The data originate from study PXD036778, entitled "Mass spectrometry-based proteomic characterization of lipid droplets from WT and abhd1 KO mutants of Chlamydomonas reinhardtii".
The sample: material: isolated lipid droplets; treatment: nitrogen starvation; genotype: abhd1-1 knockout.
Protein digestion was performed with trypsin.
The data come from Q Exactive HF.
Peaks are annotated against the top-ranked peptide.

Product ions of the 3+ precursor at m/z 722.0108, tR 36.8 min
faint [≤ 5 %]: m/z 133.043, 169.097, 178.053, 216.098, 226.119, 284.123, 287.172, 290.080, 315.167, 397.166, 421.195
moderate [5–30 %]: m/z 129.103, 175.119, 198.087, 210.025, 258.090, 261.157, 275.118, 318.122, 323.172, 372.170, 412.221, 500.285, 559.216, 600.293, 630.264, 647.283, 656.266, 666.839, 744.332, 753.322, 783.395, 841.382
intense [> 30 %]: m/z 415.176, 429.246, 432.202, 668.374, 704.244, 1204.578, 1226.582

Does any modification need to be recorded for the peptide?
Yes, the peptide has oxidation on M6 and oxidation on M15.

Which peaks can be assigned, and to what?
261.157 [y2 +NK], 429.246 [y4 +PA], 500.285 [y5 +A], 668.374 [y7 +PA], 783.395 [y8 +D], 1226.582 [y12], 216.098 [b3 +GSA], 315.167 [b4 +V], 647.283 [b8], 744.332 [b9 +P], 841.382 [b10 +P], 129.103 [y1-H2O], 412.221 [y4-NH3], 198.087 [b3-H2O], 287.172 [a4], 284.123 [internal DPA], 323.172 [internal PPQ], 559.216 [internal PQAM(ox)D]

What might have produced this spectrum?
#1 GSAVAM(ox)GGPPPPQAM(ox)DPAAPANK - 99%

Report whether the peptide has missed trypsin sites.
No, none.

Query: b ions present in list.
b3, b4, b8, b9 and b10.

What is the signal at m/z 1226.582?
Peak m/z 1226.582 -> y12: the last 12 residues (PQAMDPAAPANK), charge 1+.

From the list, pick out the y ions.
y2, y4, y5, y7, y8 and y12.